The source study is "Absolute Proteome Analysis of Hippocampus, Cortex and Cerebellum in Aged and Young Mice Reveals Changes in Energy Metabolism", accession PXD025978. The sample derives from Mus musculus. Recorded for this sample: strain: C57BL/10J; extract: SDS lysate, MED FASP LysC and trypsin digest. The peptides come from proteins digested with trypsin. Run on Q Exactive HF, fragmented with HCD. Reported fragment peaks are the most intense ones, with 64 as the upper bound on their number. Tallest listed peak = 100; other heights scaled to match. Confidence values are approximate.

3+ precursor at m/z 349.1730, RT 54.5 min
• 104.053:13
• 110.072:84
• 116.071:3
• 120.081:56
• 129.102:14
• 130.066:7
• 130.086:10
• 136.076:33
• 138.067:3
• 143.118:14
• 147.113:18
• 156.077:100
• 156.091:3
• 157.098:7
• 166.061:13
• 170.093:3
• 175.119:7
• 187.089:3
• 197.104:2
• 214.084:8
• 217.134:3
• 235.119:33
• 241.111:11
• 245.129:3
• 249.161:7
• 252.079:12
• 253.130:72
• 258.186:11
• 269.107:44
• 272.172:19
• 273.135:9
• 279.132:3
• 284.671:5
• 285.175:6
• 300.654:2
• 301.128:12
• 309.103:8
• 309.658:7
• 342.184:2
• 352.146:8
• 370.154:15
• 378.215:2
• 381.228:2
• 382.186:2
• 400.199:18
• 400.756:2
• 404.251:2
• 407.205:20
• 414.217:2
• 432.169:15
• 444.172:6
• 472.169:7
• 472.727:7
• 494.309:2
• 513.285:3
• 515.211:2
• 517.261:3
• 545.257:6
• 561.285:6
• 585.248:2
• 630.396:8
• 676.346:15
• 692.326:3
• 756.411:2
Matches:
1. TMHYIFPH (90%)
Calculated monoisotopic mass: 1044.4851 Da | Mass error: +11.5 ppm | Intensity explained: 71% | Backbone bonds with an ion: 7 of 7 | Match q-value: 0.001 | Species: Mus musculus
Explained peaks: 104.053 (immonium M), 110.072 (immonium H), 120.081 (immonium F), 136.076 (immonium Y), 138.067 (y1-H2O+), 156.077 (y1+), 217.134 (int(FP-CO)), 235.119 (y2-H2O+), 241.111 (int(MH-CO)), 245.129 (int(FP)), 253.130 (y2+), 269.107 (int(MH)), 273.135 (int(HY-CO)), 301.128 (int(HY)), 352.146 (b3-H2O+), 370.154 (b3+), 382.186 (y3-H2O+), 400.199 (y3+), 407.205 (y6++), 432.169 (int(MHY)), 472.727 (y7++), 513.285 (y4+), 515.211 (b4-H2O+), 545.257 (int(MHYI)), 561.285 (int(HYIF)), 676.346 (y5+)